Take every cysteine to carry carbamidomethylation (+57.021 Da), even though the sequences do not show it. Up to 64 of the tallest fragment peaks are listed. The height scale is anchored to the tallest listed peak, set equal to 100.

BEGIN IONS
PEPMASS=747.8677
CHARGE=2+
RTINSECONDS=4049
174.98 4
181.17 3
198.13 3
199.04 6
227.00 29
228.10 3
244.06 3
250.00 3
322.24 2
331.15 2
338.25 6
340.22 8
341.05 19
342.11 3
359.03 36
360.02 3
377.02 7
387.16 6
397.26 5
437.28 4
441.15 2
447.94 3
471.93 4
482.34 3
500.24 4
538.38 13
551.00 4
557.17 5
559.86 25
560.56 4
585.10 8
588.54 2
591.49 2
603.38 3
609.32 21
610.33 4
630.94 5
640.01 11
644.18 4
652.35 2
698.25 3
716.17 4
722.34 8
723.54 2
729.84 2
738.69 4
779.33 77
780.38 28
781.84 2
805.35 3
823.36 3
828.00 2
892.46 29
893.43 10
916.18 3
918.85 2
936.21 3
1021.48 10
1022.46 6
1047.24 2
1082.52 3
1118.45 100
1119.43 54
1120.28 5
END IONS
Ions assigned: 1118.45 is y10 | 779.33 is y7 | 1119.43 is y10 iso1 | 359.03 is b3-18 | 892.46 is y8 | 780.38 is y7 iso1 | 559.86 is y10(2+) | 609.32 is y5 | 538.38 is y4 | 640.01 is y11(2+) | 1021.48 is y9 | 893.43 is y8 iso1 | 722.34 is y6 | 585.10 is b5-18 | 377.02 is b3 | 199.04 is b2-18 | 1022.46 is y9 iso1 | 338.25 is y2 | 174.98 is y1 | 716.17 is b6 | 610.33 is y5 iso1 | 437.28 is y3 | 698.25 is b6-18
Call: ESCPEIGLATVYR, probability 0.99
Mods: only the fixed ones; Chemical formula: C64H103N17O22S; Error: +1.6 ppm; Bond coverage: 11 of 12; Protein match: Transcriptional regulator, Fur family (HMPREF0389_00964, D6GQI9); Protein positions: 53-65; Species: Filifactor alocis; Measured neutral mass: 1493.721 Da

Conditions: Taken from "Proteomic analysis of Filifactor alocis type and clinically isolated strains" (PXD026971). Species: Filifactor alocis. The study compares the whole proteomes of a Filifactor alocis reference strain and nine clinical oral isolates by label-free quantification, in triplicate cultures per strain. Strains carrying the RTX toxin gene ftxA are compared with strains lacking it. Proteins were digested with trypsin. Instrument: Orbitrap Fusion (fragmentation by HCD). Fragments were measured at unit resolution, so match them within 0.5 m/z.